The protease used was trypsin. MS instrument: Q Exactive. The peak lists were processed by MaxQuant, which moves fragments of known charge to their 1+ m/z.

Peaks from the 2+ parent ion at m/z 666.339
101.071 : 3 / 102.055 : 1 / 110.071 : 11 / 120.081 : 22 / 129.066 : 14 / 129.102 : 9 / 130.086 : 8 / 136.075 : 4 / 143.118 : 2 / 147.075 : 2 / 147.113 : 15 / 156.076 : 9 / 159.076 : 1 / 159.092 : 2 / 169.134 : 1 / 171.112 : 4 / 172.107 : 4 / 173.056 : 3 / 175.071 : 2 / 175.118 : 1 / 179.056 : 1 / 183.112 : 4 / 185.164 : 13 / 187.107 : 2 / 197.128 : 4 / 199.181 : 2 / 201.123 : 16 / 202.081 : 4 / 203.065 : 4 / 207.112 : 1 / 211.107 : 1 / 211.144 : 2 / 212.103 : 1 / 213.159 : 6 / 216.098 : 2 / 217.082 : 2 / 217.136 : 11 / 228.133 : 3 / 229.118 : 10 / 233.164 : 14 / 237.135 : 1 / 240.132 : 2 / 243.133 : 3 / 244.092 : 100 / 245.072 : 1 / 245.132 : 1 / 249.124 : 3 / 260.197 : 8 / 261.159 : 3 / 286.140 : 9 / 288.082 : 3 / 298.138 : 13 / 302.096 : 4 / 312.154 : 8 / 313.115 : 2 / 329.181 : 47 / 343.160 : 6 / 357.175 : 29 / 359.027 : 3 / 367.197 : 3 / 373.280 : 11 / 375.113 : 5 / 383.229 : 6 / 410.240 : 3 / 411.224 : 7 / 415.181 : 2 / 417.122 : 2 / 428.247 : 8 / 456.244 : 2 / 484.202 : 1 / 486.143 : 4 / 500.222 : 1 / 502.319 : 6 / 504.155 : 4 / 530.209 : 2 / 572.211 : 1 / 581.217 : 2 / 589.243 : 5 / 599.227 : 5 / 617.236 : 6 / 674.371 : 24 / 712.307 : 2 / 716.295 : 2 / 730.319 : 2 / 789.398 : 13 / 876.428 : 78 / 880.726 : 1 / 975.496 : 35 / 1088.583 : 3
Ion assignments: 147.113 = y1 | 260.197 = y2 | 373.280 = y3 | 502.319 = y4 | 674.371 = y6 | 789.398 = y7 | 876.428 = y8 | 975.496 = y9 | 1088.583 = y10 | 129.066 = b2 | 244.092 = b3 | 357.175 = b4 | 456.244 = b5 | 129.102 = y1-H2O | 130.086 = y1-NH3 | 101.071 = a2 | 216.098 = a3 | 329.181 = a4 | 428.247 = a5 | 173.056 = internal-GD | 175.071 = internal-SD-CO | 185.164 = internal-LV-CO | 187.107 = internal-VS | 201.123 = internal-DL-CO | 203.065 = internal-SD | 213.159 = internal-LV | 229.118 = internal-DL | 243.133 = internal-EL | 286.140 = internal-GDL | 288.082 = internal-DGD | 302.096 = internal-GDE | 375.113 = internal-SDGD | 415.181 = internal-GDEL | 417.122 = internal-DGDE | 102.055 = immonium E
First choice: AGDLVSDGDELLK, secure, 99%
Modified residues: none | Theoretical neutral mass: 1330.6616 Da | Explained intensity: 70% | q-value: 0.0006 | Residues the ladder does not order: A1-G2, G8-D9